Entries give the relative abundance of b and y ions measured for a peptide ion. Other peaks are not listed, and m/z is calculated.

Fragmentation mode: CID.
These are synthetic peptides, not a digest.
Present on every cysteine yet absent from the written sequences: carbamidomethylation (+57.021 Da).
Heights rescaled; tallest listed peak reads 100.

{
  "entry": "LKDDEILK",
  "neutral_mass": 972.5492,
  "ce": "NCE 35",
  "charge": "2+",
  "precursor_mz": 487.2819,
  "mass": [147.1128, 242.1863, 260.1969, 357.2133, 373.2809, 430.7398, 472.2402, 502.3235, 601.2828, 617.3505, 714.3668, 732.3774, 827.4509, 860.4724],
  "y": [2, 10, 3, 3, 4, 38, 5, 8, 3, 8, 6, 100, 12, 5],
  "ion": ["y1", "b2", "y2", "b3", "y3", "y7++", "b4", "y4", "b5", "y5", "b6", "y6", "b7", "y7"]
}

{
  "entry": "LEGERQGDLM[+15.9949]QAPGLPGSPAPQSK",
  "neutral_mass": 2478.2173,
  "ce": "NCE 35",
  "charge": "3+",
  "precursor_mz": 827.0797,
  "mass": [434.7298, 459.2562, 491.2718, 568.3090, 573.2664, 585.2991, 603.8275, 627.3461, 637.2957, 667.8568, 672.8143, 713.3577, 714.3781, 721.3406, 741.3745, 749.8514, 770.3792, 771.3995, 797.9165, 806.3934, 868.4523, 883.4305, 885.4061, 926.9465, 981.5364, 998.4902, 1010.9915, 1026.0205, 1038.5579, 1119.0526, 1123.5471, 1135.6106, 1145.5255, 1206.6477, 1273.5841, 1344.6212, 1611.7795],
  "y": [7, 5, 2, 38, 2, 1, 4, 9, 8, 1, 63, 1, 3, 2, 7, 7, 1, 4, 16, 100, 84, 2, 3, 8, 4, 2, 7, 2, 3, 2, 1, 67, 2, 3, 2, 20, 4],
  "ion": ["y9++", "y4", "y10++", "y12++", "b10++", "b5", "y13++", "y6", "b11++", "y14++", "b12++", "b6", "y7", "b13++", "y15++", "b14++", "b7", "y8", "y16++", "b15++", "y9", "b17++", "b8", "b18++", "y10", "b9", "b20++", "y20++", "y11", "y22++", "b22++", "y12", "b10", "y13", "b11", "b12", "b15"]
}

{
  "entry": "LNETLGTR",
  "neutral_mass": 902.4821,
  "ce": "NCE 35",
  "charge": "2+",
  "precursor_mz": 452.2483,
  "mass": [175.1190, 228.1343, 276.1666, 333.1881, 338.6848, 357.1768, 395.7063, 446.2722, 458.2245, 547.3198, 571.3086, 628.3301, 676.3624, 729.3777, 790.4053],
  "y": [4, 40, 6, 67, 3, 24, 8, 45, 3, 54, 18, 2, 100, 2, 15],
  "ion": ["y1", "b2", "y2", "y3", "y6++", "b3", "y7++", "y4", "b4", "y5", "b5", "b6", "y6", "b7", "y7"]
}

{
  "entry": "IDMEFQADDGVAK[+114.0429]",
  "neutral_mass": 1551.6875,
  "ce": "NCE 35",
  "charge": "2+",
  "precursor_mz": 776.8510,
  "mass": [229.1183, 261.1557, 332.1928, 360.1588, 395.1905, 431.2613, 459.2198, 488.2827, 489.2014, 532.7540, 597.2753, 603.3097, 636.2698, 662.7955, 718.3366, 720.3090, 764.3284, 789.3737, 835.3655, 917.4323, 950.3924, 1064.5007, 1065.4193, 1122.4408, 1193.5433, 1221.5093, 1292.5464, 1324.5837, 1439.6107],
  "y": [2, 58, 100, 7, 2, 8, 2, 21, 28, 2, 2, 32, 28, 30, 61, 22, 40, 61, 31, 42, 19, 66, 49, 9, 23, 84, 56, 8, 2],
  "ion": ["b2", "y1", "y2", "b3", "y7++", "y3", "y8++", "y4", "b4", "y9++", "y10++", "y5", "b5", "y11++", "y6", "y12++", "b6", "y7", "b7", "y8", "b8", "y9", "b9", "b10", "y10", "b11", "b12", "y11", "y12"]
}

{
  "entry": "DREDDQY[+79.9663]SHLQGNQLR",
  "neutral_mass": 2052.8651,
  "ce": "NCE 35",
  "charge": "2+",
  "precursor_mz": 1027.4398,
  "mass": [401.1779, 516.2049, 530.3045, 587.3260, 613.7091, 631.2318, 715.3846, 759.2904, 828.4686, 883.8419, 940.3840, 965.5275, 969.9263, 1002.3201, 1052.5596, 1089.3521, 1226.4110, 1295.5892, 1339.4950, 1423.6478, 1467.5536, 1538.6748, 1653.7017, 1766.6766, 1782.7443, 1879.7606],
  "y": [5, 25, 1, 8, 6, 37, 10, 3, 6, 3, 3, 7, 100, 4, 4, 3, 4, 3, 4, 9, 6, 16, 3, 2, 2, 3],
  "ion": ["b3", "b4", "y4", "y5", "b9++", "b5", "y6", "b6", "y7", "b14++", "b15++", "y8", "y15++", "b7", "y9", "b8", "b9", "y10", "b10", "y11", "b11", "y12", "y13", "b14", "y14", "b15"]
}

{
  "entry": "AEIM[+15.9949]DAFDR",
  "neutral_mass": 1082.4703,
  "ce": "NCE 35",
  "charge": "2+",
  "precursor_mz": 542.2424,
  "mass": [175.1190, 201.0870, 290.1459, 314.1711, 385.6605, 437.2143, 442.2025, 461.2065, 506.7238, 508.2514, 576.2334, 623.2784, 647.2705, 770.3138, 794.3389, 883.3978, 909.3658],
  "y": [2, 10, 5, 5, 2, 13, 100, 9, 3, 8, 4, 20, 4, 25, 3, 19, 3],
  "ion": ["y1", "b2", "y2", "b3", "y6++", "y3", "y7++", "b4", "y8++", "y4", "b5", "y5", "b6", "y6", "b7", "y7", "b8"]
}

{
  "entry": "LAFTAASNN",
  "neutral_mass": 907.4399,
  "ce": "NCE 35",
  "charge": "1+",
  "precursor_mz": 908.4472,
  "mass": [332.1969, 334.1357, 405.1729, 433.2445, 476.2100, 504.2816, 575.3188, 577.2576, 662.3508, 724.3260, 776.3937, 795.3632],
  "y": [1, 4, 18, 3, 30, 34, 100, 45, 42, 68, 97, 3],
  "ion": ["b3", "y3", "y4", "b4", "y5", "b5", "b6", "y6", "b7", "y7", "b8", "y8"]
}

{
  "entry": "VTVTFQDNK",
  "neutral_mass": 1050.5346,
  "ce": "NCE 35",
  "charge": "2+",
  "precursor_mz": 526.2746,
  "mass": [201.1234, 261.1557, 300.1918, 326.1585, 376.1827, 401.2395, 426.2165, 476.7404, 504.2412, 548.3079, 651.3097, 676.3665, 752.3574, 791.3934, 851.4258, 905.4363, 952.4734],
  "y": [24, 14, 3, 2, 13, 18, 28, 20, 48, 8, 49, 13, 86, 19, 100, 9, 11],
  "ion": ["b2", "y2", "b3", "y5++", "y3", "b4", "y7++", "y8++", "y4", "b5", "y5", "b6", "y6", "b7", "y7", "b8", "y8"]
}